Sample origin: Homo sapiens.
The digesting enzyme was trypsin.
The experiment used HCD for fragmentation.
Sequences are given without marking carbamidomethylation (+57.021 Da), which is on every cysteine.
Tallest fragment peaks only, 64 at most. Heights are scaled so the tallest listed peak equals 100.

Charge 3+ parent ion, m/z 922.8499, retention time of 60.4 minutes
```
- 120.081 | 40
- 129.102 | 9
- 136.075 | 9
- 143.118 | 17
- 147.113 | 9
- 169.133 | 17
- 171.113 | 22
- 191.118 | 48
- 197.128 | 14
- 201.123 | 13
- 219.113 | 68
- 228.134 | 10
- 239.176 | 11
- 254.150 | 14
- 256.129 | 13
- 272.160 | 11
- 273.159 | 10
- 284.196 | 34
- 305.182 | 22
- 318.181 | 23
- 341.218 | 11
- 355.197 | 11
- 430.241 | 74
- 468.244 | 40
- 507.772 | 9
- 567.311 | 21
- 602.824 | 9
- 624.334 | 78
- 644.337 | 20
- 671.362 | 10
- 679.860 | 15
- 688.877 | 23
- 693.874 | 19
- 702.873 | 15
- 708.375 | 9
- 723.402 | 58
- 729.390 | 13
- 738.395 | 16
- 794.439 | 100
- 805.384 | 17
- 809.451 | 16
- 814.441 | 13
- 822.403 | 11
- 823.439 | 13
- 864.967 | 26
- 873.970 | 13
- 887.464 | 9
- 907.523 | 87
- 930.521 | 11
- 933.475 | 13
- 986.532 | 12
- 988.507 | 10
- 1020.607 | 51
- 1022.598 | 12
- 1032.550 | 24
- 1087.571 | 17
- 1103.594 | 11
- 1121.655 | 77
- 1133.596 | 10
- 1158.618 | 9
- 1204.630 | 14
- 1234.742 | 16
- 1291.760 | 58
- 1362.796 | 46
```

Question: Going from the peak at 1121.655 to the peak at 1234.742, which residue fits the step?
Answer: The gap is 113.087, which matches leucine or isoleucine (L/I), residue mass 113.084.

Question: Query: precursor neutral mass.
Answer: Evaluating 3 × (m/z − 1.00728) gives 2765.528 Da.

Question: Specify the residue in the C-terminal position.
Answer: Lysine, written K.

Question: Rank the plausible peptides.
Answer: AFVTDRDKVTATVAGLTLLAVGVYSAK
Conf.: high

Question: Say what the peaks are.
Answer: 120.08 -> Imm-F, 129.10 -> y1-H2O, 136.08 -> Imm-Y, 143.12 -> internal VA-CO, 147.11 -> y1, 171.11 -> internal VA, 191.12 -> a2, 201.12 -> y2-NH3, 219.11 -> b2, 228.13 -> internal VAG, 254.15 -> internal VTA-H2O, 272.16 -> internal VTA, 284.20 -> internal LAV, 305.18 -> y3, 318.18 -> b3, 341.22 -> internal VAGL, 468.24 -> y4, 507.77 -> b9-H2O^2+, 567.31 -> y5, 602.82 -> b11^2+, 624.33 -> y6, 644.34 -> b12-H2O^2+, 693.87 -> b13-H2O^2+, 702.87 -> b13^2+, 723.40 -> y7, 729.39 -> b14-H2O^2+, 738.40 -> b14^2+, 794.44 -> y8, 805.38 -> b7, 814.44 -> b16-H2O^2+, 864.97 -> b17-H2O^2+, 873.97 -> b17^2+, 907.52 -> y9, 930.52 -> b18^2+, 933.48 -> b8, 1020.61 -> y10, 1032.55 -> b9, 1121.66 -> y11, 1133.60 -> b10, 1204.63 -> b11, 1234.74 -> y12, 1291.76 -> y13, 1362.80 -> y14

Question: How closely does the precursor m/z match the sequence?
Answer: Error -1.8 ppm vs. calculated m/z 922.8515.